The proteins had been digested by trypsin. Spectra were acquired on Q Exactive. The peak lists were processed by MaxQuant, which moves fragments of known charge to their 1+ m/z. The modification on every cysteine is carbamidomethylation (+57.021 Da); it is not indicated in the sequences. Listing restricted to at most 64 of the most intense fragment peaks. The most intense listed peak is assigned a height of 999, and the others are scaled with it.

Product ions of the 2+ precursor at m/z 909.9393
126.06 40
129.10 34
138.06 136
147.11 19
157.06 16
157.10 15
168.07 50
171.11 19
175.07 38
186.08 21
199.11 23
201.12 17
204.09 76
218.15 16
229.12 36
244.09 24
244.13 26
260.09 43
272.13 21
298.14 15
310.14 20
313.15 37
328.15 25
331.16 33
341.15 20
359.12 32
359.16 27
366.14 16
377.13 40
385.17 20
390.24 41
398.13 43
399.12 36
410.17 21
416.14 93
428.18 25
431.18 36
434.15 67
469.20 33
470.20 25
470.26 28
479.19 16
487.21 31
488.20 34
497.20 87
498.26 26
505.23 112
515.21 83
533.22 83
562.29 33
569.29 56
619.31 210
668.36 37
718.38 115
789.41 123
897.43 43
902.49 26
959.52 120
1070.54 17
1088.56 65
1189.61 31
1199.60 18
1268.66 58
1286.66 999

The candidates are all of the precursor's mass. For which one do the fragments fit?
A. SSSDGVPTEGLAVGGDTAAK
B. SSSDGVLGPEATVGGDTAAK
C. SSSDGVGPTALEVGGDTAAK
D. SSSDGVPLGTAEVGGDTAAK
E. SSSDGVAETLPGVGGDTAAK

A.

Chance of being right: 99%
Fragment annotation: 147.11 y1; 218.15 y2; 390.24 y4; 562.29 y6; 619.31 y7; 718.38 y8; 789.41 y9; 902.49 y10; 959.52 y11; 1088.56 y12; 1189.61 y13; 1286.66 y14; 175.07 b2; 377.13 b4; 434.15 b5; 533.22 b6; 129.10 y1-H2O; 201.12 y2-NH3; 1268.66 y14-H2O; 157.06 b2-H2O; 244.09 b3-H2O; 359.12 b4-H2O; 416.14 b5-H2O; 515.21 b6-H2O; 505.23 a6; 157.10 internal-GV; 171.11 internal-GL; 199.11 internal-PT; 244.13 internal-TAA; 260.09 internal-SDG; 272.13 internal-DGV; 310.14 internal-PTE-H2O; 328.15 internal-PTE; 359.16 internal-SDGV; 385.17 internal-PTEG; 498.26 internal-PTEGL; 569.29 internal-PTEGLA